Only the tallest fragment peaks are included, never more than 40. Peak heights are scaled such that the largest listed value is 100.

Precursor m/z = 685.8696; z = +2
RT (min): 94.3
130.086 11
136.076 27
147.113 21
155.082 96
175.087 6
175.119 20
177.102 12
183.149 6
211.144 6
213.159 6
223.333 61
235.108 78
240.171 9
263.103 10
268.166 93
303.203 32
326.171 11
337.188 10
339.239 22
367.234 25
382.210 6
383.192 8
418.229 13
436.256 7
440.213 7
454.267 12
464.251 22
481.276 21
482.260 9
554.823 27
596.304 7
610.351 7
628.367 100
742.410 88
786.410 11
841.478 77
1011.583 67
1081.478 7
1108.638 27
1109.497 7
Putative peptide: DFPGLVNPLDGVK
Match probability: 0.99
Molecular formula: C63H99N15O19
Monoisotopic mass: 1369.7242 Da
Error: +0.4 ppm
Share of listed intensity explained: 77%
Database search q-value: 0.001
Protein's organism: Cajanus cajan
Precursor neutral mass: 1369.725 Da
Order not fixed by the main ion series: D1-F2, G4-L5, P8-L9, G11-V12
Fragment assignments: 130.086 y1-NH3 | 147.113 y1 | 155.082 PG internal | 183.149 PL-CO internal | 211.144 PL internal | 213.159 LV internal | 235.108 a2 | 263.103 b2 | 268.166 PGL internal | 303.203 y3 | 326.171 PLD internal | 367.234 PGLV internal | 383.192 PLDG internal | 418.229 y4 | 440.213 NPLD internal | 481.276 PGLVN internal | 482.260 PLDGV internal | 554.823 y11^2 | 610.351 y6-H2O | 628.367 y6 | 742.410 y7 | 841.478 y8 | 1011.583 y10 | 1108.638 y11

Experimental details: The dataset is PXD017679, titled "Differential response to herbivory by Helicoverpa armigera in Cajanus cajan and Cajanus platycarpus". The sample under study is from Cajanus cajan. Experimental condition: material: leaf. The proteins were cleaved with trypsin. The peptides were measured on Q Exactive HF.